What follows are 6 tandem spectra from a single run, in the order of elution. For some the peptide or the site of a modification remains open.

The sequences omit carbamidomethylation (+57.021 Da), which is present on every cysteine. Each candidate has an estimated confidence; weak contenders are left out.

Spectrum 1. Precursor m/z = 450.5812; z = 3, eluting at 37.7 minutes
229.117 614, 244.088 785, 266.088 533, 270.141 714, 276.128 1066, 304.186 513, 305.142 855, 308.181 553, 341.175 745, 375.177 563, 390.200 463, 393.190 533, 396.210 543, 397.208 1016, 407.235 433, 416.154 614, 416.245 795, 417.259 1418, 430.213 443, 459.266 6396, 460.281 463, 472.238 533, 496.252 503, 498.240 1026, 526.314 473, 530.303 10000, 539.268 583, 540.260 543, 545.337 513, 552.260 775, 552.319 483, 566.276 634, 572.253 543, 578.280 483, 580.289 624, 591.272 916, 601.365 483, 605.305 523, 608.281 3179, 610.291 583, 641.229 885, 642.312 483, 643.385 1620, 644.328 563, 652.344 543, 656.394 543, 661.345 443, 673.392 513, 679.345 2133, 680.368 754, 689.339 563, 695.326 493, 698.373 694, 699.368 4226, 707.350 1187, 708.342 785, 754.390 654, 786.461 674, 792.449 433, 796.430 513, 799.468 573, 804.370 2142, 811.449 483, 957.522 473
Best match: PASHGTGVIAGGAVR
Probability: 0.90
Theoretical neutral mass: 1348.7211 Da
Intensity explained: 42%
Bond coverage: 6 of 14
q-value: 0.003
Protein: Small ribosomal subunit protein uS5 (rpsE, A0A1J7BX65)
Position in protein: 104-118
Residues the ladder does not order: P1-H4, G5-T6, G11-R15
Assignments:
* 276.128 = b6^2+
* 375.177 = b4-18
* 393.190 = b4
* 459.266 = y5
* 530.303 = y6
* 608.281 = b7
* 643.385 = y7
* 679.345 = a8
* 689.339 = b8-18
* 707.350 = b8
* 799.468 = y9

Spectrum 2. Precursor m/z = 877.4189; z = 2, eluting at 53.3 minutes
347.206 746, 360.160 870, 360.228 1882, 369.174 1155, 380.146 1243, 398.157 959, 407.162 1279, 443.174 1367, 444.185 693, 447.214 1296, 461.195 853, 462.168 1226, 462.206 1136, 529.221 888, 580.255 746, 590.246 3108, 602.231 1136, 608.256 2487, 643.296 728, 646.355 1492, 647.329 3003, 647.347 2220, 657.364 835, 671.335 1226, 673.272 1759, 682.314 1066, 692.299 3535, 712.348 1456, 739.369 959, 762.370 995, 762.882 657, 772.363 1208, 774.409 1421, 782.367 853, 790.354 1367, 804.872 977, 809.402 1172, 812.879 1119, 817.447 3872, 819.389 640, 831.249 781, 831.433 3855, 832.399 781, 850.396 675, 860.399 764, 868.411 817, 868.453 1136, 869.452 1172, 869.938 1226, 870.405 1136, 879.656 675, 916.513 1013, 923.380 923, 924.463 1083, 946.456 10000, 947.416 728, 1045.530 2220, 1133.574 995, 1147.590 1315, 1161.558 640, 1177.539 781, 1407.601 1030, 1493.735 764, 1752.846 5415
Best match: ETTEFTVN[Deamidated]GQDALATR
Probability: 0.99
Theoretical neutral mass: 1752.8166 Da
Intensity explained: 38%
Bond coverage: 10 of 15
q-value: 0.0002
Protein: Outer membrane protein beta-barrel domain-containing protein (BKM63_07515, A0A1J7CAI1)
Position in protein: 237-252
Residues the ladder does not order: T3-E4, D11-L13, A14-R16
Assignments:
* 347.206 = y3
* 443.174 = b4-18
* 461.195 = b4
* 590.246 = b5-18
* 608.256 = b5
* 646.355 = y6
* 647.329 = y12^2+
* 762.370 = y14^2+
* 774.409 = y7
* 790.354 = b7-18
* 812.879 = y15^2+
* 831.433 = y8
* 868.411 = parent-18^2+
* 946.456 = y9
* 1045.530 = y10
* 1407.601 = b13

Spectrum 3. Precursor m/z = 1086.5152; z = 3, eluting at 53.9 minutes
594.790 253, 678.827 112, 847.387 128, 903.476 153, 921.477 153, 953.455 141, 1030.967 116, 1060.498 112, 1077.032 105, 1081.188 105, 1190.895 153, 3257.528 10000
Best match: AAIAELQSHGYNVPNYPEDPQN[Deamidated]DSEKEIK
Probability: 0.30
Also possible: AAIAELQSHGYNVPNYPEDPQ[Deamidated]NDSEKEIK, probability 0.20
Same sequence; the site is what is uncertain.
Assignments, assuming the first:
* 594.790 = y10^2+
* 903.476 = b9-18
* 921.477 = b9
* 3257.528 = parent

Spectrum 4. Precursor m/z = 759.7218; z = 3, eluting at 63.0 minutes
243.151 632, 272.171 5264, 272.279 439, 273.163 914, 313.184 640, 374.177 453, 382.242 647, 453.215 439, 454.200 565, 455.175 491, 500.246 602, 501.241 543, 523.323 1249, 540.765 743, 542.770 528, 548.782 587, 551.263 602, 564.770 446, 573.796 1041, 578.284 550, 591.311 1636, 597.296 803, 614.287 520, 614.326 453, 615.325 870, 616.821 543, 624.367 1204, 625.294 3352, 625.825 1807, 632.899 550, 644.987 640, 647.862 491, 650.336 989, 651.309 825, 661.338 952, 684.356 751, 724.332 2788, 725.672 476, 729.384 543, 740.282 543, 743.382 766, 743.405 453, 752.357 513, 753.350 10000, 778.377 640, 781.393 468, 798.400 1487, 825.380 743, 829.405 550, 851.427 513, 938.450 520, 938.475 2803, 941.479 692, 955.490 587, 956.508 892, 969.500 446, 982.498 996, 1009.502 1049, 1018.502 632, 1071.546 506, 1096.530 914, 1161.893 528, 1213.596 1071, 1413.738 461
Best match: AGIAPLTTDGVNASAGGVQ[Ammonia-loss]INDPR
Probability: 0.35
Assignments:
* 272.171 = y2
* 313.184 = b4
* 501.241 = y4
* 523.323 = b6
* 548.782 = y11^2+
* 597.296 = y5-17
* 614.326 = y5
* 624.367 = b7
* 938.475 = y9
* 1009.502 = y10
* 1018.502 = y21^2+
* 1096.530 = y11

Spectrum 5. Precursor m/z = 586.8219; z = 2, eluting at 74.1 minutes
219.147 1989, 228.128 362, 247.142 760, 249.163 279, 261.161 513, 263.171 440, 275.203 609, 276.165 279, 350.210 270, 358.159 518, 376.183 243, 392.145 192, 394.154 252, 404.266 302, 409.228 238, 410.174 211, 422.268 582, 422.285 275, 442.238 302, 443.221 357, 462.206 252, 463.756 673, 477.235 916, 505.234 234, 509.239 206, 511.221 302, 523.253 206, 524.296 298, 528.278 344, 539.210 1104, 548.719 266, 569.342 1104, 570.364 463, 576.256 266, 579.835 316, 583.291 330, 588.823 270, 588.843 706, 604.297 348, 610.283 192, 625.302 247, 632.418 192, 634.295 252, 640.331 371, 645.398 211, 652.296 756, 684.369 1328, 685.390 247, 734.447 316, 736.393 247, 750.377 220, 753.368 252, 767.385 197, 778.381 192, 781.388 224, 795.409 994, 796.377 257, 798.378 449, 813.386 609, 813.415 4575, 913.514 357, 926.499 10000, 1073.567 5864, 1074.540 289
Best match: VFLEDFFKK
Probability: 0.99
Theoretical neutral mass: 1171.6277 Da
Intensity explained: 69%
Bond coverage: 7 of 8
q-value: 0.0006
Residues the ladder does not order: none
Assignments:
* 219.147 = a2
* 247.142 = b2
* 261.161 = int(FL)
* 275.203 = y2
* 358.159 = int(LED)
* 392.145 = int(EDF)
* 404.266 = y3-18
* 422.268 = y3
* 463.756 = y7^2+
* 528.278 = y8-18^2+
* 539.210 = int(EDFF)
* 569.342 = y4
* 604.297 = b5
* 684.369 = y5
* 795.409 = y6-18
* 796.377 = y6-17
* 813.415 = y6
* 926.499 = y7
* 1073.567 = y8

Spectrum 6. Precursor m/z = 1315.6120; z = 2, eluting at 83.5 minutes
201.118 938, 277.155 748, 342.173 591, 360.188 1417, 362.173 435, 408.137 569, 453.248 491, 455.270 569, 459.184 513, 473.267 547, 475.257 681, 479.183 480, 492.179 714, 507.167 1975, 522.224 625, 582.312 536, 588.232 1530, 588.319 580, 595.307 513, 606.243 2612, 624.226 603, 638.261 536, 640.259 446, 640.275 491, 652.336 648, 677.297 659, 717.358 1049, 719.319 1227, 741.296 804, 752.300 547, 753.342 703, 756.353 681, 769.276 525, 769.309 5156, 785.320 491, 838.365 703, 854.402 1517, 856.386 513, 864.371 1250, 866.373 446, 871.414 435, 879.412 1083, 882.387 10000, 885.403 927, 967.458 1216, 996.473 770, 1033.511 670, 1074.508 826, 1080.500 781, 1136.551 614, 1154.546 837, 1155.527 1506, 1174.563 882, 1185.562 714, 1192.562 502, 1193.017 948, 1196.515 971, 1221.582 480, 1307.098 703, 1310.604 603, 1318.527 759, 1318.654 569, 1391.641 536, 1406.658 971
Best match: EDDFVYLPTDPLASTSYENILGGN
Probability: 0.90
Theoretical neutral mass: 2629.2072 Da
Intensity explained: 47%
Bond coverage: 9 of 23
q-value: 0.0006
Protein: TonB-dependent Receptor Plug Domain (SAMN05444388_10978, A0A1M5S0F2)
Position in protein: 608-631
Residues the ladder does not order: E1-F4, P8-T9, D10-A13, S14-S16, Y17-N19, L21-N24
Assignments:
* 277.155 = int(YL)
* 360.188 = y4
* 362.173 = int(DFV)
* 473.267 = y5
* 475.257 = int(YLPT)
* 507.167 = b4
* 588.232 = b5-18
* 595.307 = int(PTDPLA)
* 606.243 = b5
* 769.309 = b6
* 864.371 = b7-18
* 879.412 = y8
* 882.387 = b7
* 1080.500 = b9
* 1154.546 = y11
* 1307.098 = parent-17^2+

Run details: organism=Flavobacterium johnsoniae. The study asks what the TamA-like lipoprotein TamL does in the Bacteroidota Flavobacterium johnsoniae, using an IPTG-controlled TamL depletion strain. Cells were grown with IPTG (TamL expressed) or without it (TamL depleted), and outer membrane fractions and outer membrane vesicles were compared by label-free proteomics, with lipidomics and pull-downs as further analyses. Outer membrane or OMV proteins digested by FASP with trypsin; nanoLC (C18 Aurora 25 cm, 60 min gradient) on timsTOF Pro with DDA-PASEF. Experimental condition: medium: CYE medium. Peptides were generated by digestion with trypsin. The spectra were recorded on timsTOF Pro.